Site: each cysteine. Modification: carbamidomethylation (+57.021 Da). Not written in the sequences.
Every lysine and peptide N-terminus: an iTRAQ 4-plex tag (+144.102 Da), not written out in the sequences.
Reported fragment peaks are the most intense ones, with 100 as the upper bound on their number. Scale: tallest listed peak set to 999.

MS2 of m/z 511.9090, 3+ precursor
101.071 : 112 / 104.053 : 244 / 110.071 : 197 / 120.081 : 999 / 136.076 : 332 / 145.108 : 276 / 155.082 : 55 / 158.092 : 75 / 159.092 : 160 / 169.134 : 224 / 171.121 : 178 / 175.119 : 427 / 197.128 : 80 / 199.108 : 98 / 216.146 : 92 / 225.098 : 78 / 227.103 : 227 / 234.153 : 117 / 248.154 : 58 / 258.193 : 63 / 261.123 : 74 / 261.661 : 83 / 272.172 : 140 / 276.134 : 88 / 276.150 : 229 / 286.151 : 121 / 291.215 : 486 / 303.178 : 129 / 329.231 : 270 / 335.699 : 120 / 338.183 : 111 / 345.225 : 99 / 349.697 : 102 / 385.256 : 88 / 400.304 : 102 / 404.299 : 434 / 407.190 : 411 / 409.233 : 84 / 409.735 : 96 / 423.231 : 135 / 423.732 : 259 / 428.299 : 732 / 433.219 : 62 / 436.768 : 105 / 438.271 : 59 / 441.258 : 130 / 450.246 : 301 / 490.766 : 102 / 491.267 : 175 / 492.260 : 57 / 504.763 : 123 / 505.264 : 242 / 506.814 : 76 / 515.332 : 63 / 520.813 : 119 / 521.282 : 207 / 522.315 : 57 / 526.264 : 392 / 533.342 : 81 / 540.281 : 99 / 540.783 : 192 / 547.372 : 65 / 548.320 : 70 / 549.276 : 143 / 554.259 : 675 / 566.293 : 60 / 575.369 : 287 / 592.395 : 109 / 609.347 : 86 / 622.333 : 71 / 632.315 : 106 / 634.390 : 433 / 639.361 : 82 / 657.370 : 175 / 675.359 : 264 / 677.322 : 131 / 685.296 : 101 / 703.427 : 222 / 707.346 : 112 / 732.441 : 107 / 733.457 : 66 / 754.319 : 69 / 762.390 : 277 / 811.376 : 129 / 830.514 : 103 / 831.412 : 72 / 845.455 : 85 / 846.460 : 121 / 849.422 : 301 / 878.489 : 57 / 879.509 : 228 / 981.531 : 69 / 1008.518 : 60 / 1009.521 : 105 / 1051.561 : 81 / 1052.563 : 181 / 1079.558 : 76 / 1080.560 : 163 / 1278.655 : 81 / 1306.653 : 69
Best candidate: MMFMSSAT[-18.0106]AFQR
How sure: tentative
Close rivals: MMFMSS[-18.0106]ATAFQR (speculative)
Measured neutral mass: 1532.705 Da
Fragment annotation (first sequence): F immonium 120.081 | b3 554.259 | y1 175.119 | b2 407.190 | a3 526.264 | y3 450.246 | y8 849.422 | y7 762.390 | tag ion 145.108 | y6 675.359 | M immonium 104.053 | b1 276.150 | y4 521.282 | y2 303.178 | y2-NH3 286.151 | Q immonium 101.071 | y6^2+ 338.183 | b4 685.296 | y1-NH3 158.092 | y8-H2O 831.412 | b5-H2O 754.319 | y3-NH3 433.219 | a1 248.154

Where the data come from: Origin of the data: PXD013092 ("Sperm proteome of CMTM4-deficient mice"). Species sampled: Mus musculus. Conditions of this sample: material: sperm; itraq mix: Cmtm4 knockout and wild type. The sample was digested using trypsin. Spectrometer: Q Exactive.